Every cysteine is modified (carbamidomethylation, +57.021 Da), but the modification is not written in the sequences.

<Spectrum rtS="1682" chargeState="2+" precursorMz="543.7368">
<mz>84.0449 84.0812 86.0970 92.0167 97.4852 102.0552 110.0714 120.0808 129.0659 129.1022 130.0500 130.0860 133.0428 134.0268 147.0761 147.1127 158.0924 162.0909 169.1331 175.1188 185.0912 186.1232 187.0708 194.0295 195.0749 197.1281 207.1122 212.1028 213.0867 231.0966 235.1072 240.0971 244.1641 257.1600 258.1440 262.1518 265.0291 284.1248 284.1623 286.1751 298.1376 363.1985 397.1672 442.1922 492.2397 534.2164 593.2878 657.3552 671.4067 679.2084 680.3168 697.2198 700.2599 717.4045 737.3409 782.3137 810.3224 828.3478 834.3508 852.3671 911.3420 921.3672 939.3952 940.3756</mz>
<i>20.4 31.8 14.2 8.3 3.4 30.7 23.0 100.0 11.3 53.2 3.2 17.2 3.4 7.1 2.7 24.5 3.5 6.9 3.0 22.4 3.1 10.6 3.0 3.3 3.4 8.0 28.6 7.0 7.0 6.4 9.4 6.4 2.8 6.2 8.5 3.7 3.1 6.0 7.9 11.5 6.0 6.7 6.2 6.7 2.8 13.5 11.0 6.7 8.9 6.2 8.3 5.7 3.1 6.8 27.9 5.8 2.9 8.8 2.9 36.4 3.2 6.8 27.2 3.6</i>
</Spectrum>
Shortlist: {"FSDGSTETSR": "confident, 99%"}
Modifications: none; Elemental formula: C43H67N13O20; Precursor error: -3.2 ppm; Backbone bonds with an ion: 9 of 9; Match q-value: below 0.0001; Observed mass: 1085.459 Da
Explained peaks: immonium E-H2O (84.0449), immonium E (102.0552), immonium F (120.0808), y1-NH3 (158.0924), y1 (175.1188), a2 (207.1122), b2 (235.1072), y2 (262.1518), y3 (363.1985), y4 (492.2397), y5 (593.2878), y6 (680.3168), y7 (737.3409), y8-H2O (834.3508), y8 (852.3671), y9 (939.3952)

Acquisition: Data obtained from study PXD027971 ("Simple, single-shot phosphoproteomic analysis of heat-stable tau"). The study's record names Macaca mulatta and Rattus norvegicus. Conditions of this sample: material: dorsolateral prefrontal cortex; time: 25.3 years of age; age group: aged; extract: heat-stable fraction, total lysate (unenriched). Peptides were generated by digestion with trypsin. Acquired on Q Exactive.